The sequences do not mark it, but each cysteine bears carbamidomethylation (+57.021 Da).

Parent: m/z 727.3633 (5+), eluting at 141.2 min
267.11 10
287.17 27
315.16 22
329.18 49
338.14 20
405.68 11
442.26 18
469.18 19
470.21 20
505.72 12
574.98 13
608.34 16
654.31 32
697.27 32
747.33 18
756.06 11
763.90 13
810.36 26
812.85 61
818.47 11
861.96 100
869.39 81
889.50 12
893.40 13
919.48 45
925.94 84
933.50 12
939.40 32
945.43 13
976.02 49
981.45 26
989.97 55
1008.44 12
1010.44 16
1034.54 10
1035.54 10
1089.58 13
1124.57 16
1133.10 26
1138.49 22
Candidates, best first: {"EHAMPMLEAQMVSGGIIDPVNSHRVPIDVAYQK": "confident, 98%"}
Elemental formula: C158H254N44O48S3
Mass error: -4.1 ppm
Taxon: Sparus aurata
Observed mass: 3631.780 Da
Identified fragments: b2 at 267.11, internal-SGGI at 315.16, b3 at 338.14, b7 2+ at 405.68, b4 at 469.18, b8 2+ at 470.21, b9 2+ at 505.72, y15 3+ at 574.98, y5 at 608.34, b6 at 697.27, y13 2+ at 763.90, b7 at 810.36, y15 2+ at 861.96, y16 2+ at 919.48, y8 at 933.50, b8 at 939.40, y17 2+ at 976.02, b9 at 1010.44, y20 2+ at 1089.58, y21 2+ at 1133.10, b10 at 1138.49

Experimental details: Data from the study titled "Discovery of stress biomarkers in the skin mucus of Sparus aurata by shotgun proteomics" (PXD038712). Taxonomy: Sparus aurata. Recorded for this sample: material: skin mucus; treatment: hypoxia. The protein sample was treated with trypsin for digestion. Measured on Q Exactive.